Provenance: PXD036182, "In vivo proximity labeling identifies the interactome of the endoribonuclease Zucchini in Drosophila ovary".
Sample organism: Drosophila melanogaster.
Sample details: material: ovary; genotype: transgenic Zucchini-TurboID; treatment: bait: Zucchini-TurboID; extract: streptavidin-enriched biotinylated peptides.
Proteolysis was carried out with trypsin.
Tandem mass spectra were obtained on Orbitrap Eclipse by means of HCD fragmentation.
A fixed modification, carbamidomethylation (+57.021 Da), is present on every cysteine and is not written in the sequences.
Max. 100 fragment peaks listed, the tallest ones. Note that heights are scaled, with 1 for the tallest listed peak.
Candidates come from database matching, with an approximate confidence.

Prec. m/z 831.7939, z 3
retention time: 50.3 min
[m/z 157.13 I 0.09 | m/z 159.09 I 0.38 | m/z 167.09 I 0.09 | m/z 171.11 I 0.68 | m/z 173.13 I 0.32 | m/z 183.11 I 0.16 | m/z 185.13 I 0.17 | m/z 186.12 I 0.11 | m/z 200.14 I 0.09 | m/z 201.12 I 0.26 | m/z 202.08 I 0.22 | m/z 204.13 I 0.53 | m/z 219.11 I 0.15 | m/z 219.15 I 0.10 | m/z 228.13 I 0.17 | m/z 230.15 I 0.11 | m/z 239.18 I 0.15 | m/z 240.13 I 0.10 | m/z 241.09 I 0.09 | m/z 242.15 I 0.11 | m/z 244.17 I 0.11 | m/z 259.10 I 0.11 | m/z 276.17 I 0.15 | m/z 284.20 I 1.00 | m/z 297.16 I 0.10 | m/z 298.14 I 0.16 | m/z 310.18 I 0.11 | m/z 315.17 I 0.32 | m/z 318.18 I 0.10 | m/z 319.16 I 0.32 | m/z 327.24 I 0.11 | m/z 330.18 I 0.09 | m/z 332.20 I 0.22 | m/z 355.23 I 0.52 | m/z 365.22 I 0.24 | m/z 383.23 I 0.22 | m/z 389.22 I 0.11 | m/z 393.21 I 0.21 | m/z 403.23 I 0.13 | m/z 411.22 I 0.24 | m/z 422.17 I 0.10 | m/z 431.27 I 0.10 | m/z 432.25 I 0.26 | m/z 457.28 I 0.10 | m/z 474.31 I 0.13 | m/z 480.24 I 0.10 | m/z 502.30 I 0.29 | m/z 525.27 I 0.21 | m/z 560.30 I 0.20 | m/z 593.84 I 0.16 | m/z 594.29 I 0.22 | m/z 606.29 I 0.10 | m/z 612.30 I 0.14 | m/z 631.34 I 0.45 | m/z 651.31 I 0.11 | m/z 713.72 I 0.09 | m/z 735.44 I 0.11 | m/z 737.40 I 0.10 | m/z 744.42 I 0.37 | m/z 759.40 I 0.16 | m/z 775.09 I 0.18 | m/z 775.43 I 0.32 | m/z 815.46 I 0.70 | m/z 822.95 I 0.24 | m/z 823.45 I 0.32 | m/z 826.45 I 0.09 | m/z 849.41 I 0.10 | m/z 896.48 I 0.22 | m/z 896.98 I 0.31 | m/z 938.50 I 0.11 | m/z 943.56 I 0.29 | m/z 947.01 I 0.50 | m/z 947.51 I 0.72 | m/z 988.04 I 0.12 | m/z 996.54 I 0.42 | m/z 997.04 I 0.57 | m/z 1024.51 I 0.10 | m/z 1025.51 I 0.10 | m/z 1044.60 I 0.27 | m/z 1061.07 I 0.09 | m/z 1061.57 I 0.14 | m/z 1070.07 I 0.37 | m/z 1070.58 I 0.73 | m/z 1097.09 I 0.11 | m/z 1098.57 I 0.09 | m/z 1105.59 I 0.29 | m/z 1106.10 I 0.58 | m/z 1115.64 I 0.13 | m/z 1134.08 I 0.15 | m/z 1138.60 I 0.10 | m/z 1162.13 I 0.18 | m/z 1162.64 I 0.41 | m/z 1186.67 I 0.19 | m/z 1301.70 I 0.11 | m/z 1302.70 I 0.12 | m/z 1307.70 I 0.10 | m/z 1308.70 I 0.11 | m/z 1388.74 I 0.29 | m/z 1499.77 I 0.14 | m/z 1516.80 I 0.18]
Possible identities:
#1 AVLAFVTFKQSDAATKALAQLDGK | very strong
Molecular formula: C113H185N29O34
Calculated mass: 2492.3639 Da
Precursor error: -1.6 ppm
Matched intensity: 74%
Cleavages seen: 21 of 23
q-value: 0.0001
From protein: DNA-binding protein modulo (mod, P13469)
Annotated peaks: y(2) (204.13) | y(3) (319.16) | y(4) (432.25) | y(5) (560.30) | y(6) (631.34) | y(7) (744.42) | y(8) (815.46) | y(9) (943.56) | y(10) (1044.60) | y(11) (1115.64) | y(12) (1186.67) | y(12)++ (593.84) | y(13) (1301.70) | y(14) (1388.74) | y(15) (1516.80) | y(16)++ (822.95) | y(17)++ (896.48) | y(18)++ (947.01) | y(19)++ (996.54) | y(20)++ (1070.07) | y(21)++ (1105.59) | y(21)+++ (737.40) | y(22)++ (1162.13) | y(22)+++ (775.09) | b(2) (171.11) | b(3) (284.20) | b(4) (355.23) | b(5) (502.30) | b(12) (1307.70) | y(2)-H2O (186.12) | y(15)-NH3 (1499.77) | y(19)-NH3++ (988.04) | y(20)-H2O++ (1061.07) | y(21)-NH3++ (1097.09) | a(4) (327.24) | a(5) (474.31) | internal-LA-CO (157.13) | internal-VT-CO (173.13) | internal-VT-H2O (183.11) | internal-LA (185.13) | internal-KA (200.14) | internal-VT (201.12) | internal-AF (219.11) | internal-TK (230.15) | internal-QL (242.15) | internal-FK (276.17) | internal-AFV (318.18) | internal-LAF (332.20) | internal-VLAF (431.27) | y(22)+++ 13C (775.43) | y(16)++ 13C (823.45) | y(17)++ 13C (896.98) | y(18)++ 13C (947.51) | y(19)++ 13C (997.04) | y(20)-H2O++ 13C (1061.57) | y(20)++ 13C (1070.58) | y(21)++ 13C (1106.10) | y(22)++ 13C (1162.64) | y(13) 13C (1302.70) | b(12) 13C (1308.70)